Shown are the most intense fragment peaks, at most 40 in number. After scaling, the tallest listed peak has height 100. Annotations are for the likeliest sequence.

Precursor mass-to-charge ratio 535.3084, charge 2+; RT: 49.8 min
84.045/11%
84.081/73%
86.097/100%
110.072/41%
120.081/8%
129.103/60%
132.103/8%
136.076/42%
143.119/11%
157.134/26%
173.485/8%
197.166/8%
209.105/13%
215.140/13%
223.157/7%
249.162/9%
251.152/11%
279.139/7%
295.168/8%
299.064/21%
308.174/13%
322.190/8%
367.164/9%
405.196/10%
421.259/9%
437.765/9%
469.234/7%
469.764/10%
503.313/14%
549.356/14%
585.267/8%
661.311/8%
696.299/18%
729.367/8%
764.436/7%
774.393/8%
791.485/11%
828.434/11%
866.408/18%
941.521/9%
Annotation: [(84.05, "Imm-E-H2O"), (84.08, "Imm-K-NH3"), (86.10, "Imm-L/I"), (110.07, "Imm-H"), (132.10, "y1+"), (215.14, "y2-CH4SO+"), (279.14, "y2+"), (308.17, "int VAH"), (322.19, "int AHL"), (421.26, "int LVAH"), (469.76, "b8++"), (503.31, "p-CH4SO++"), (549.36, "b5+"), (729.37, "y6+"), (764.44, "y7-CH4SO+"), (791.49, "b7+"), (828.43, "y7+"), (941.52, "y8+")]
Candidate: KLVAHLEM[+15.9949]I, probability 0.99
PTMs: oxidation on M8
Formula: C48H84N12O13S
Theoretical neutral mass: 1068.6002 Da
Share of listed intensity explained: 53%
Cleavages seen: 6 of 8
Species: Homo sapiens

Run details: Species sampled: Homo sapiens. Conditions of this sample: run type: fraction series; strain: SK-N-MC expressing HLA-A*02:01; material: cells; health: Ewing sarcoma; treatment: interferon gamma; dose: 100 IU/mL; time: 24 h; extract: HLA class I peptides (bb7.2 immunoprecipitation); fraction: 4. There was no protease digestion in this experiment. MS/MS on Orbitrap Fusion, fragmentation by HCD.